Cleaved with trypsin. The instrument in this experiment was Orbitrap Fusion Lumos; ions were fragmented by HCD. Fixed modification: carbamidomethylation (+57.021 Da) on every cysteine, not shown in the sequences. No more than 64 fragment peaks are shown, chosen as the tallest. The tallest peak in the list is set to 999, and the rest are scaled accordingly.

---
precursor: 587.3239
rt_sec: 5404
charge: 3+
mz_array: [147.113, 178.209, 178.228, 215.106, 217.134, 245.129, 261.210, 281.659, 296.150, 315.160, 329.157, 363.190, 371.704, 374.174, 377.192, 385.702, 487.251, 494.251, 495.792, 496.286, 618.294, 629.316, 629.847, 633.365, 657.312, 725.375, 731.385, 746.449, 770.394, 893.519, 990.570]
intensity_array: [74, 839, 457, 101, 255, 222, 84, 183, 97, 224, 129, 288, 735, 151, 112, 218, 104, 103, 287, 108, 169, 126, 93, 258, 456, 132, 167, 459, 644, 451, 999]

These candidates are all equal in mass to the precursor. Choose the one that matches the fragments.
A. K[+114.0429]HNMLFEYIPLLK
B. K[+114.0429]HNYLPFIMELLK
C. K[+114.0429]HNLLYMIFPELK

B, which is K[+114.0429]HNYLPFIMELLK.

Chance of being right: 0.99
Peak assignments:
y1	147.113
y5	633.365
y6	746.449
y7	893.519
y8	990.570
y8^2+	495.792
b3	494.251
b4	657.312
b4^2+	329.157
b5	770.394
b5^2+	385.702
b5-NH3^2+	377.192
a4	629.316
internal PF-CO	217.134
internal PF	245.129
internal IME	374.174
internal PFIME	618.294
internal PFIMEL	731.385